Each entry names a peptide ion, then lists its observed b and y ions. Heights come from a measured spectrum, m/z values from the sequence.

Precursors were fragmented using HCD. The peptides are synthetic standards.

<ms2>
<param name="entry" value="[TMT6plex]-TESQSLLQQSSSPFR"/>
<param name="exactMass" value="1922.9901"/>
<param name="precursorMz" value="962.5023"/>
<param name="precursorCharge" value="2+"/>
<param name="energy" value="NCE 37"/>
<peak_mz>175.119 322.187 331.218 419.240 460.260 506.272 547.292 593.304 675.351 680.336 762.383 808.395 875.467 936.453 988.551 1049.537 1116.610 1162.621 1244.668 1249.654 1331.700 1377.712 1418.732 1464.744 1505.765 1593.787 1749.886</peak_mz>
<relInt>72 4 82 49 84 27 45 21 59 33 99 26 100 38 65 35 37 21 13 34 6 16 4 39 5 18 15</relInt>
<label>"y1+" "y2+" "b1+" "y3+" "b2+" "y4+" "b3+" "y5+" "b4+" "y6+" "b5+" "y7+" "b6+" "y8+" "b7+" "y9+" "b8+" "y10+" "b9+" "y11+" "b10+" "y12+" "b11+" "y13+" "b12+" "y14+" "b14+"</label>
</ms2>

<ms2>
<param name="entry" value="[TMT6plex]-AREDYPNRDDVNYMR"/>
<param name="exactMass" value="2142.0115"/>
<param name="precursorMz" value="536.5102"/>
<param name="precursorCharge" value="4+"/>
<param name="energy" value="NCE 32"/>
<peak_mz>175.119 229.158 293.679 306.159 351.193 427.200 432.724 449.560 469.223 487.902 538.272 558.939 583.266 613.294 640.296 656.974 682.334 721.828 779.341 797.361 837.905 919.437</peak_mz>
<relInt>18 2 2 4 100 2 10 10 6 55 4 14 14 12 25 6 20 57 2 4 4 2</relInt>
<label>"y1+" "b2++" "b3++" "y2+" "b4++" "y10+++" "b5++" "b9+++" "y3+" "b10+++" "b7++" "b12+++" "y4+" "b13+++" "y10++" "b14+++" "y5+" "y11++" "y12++" "y6+" "b12++" "b13++"</label>
</ms2>

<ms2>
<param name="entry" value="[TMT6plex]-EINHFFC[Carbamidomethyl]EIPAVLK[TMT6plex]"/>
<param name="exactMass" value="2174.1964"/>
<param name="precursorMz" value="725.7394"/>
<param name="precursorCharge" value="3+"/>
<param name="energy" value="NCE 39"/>
<peak_mz>359.213 362.203 376.276 378.763 435.737 472.297 489.360 509.271 586.340 588.428 589.287 653.808 659.465 710.350 723.399 756.518 869.602 870.467 998.645 1017.536 1158.675 1305.744 1306.609</peak_mz>
<relInt>7 100 50 5 60 7 43 33 56 27 21 23 20 2 43 93 4 14 1 5 2 1 4</relInt>
<label>"b1+" "b4++" "y1+" "y5++" "b5++" "b2+" "y2+" "b6++" "b3+" "y3+" "b7++" "b8++" "y4+" "b9++" "b4+" "y5+" "y6+" "b5+" "y7+" "b6+" "y8+" "y9+" "b8+"</label>
</ms2>

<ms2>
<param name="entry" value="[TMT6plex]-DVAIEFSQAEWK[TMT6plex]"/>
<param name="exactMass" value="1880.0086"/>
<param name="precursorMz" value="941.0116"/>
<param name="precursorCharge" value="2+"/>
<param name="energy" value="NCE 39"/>
<peak_mz>345.197 376.276 444.266 515.303 562.355 628.387 691.398 757.429 762.435 890.493 904.498 977.525 991.530 1119.588 1124.594 1190.625 1253.636 1319.668 1366.720 1437.758</peak_mz>
<relInt>100 58 60 96 49 38 15 40 16 5 11 10 6 4 7 3 6 4 2 2</relInt>
<label>"b1+" "y1+" "b2+" "b3+" "y2+" "b4+" "y3+" "b5+" "y4+" "y5+" "b6+" "y6+" "b7+" "b8+" "y7+" "b9+" "y8+" "b10+" "y9+" "y10+"</label>
</ms2>

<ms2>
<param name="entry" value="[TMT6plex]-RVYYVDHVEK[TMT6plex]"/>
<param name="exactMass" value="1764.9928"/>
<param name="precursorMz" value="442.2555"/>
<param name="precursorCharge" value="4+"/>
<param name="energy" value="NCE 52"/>
<peak_mz>193.639 243.174 286.162 324.705 371.226 373.540 376.276 386.271 406.237 455.771 485.340 505.318 513.284 604.387 648.403 811.466 910.535 1025.562</peak_mz>
<relInt>71 24 3 59 9 2 100 44 40 15 10 93 43 25 27 19 4 5</relInt>
<label>"b1++" "b2++" "y5+++" "b3++" "y4++" "y7+++" "y1+" "b1+" "b4++" "b5++" "b2+" "y2+" "b6++" "y3+" "b3+" "b4+" "b5+" "b6+"</label>
</ms2>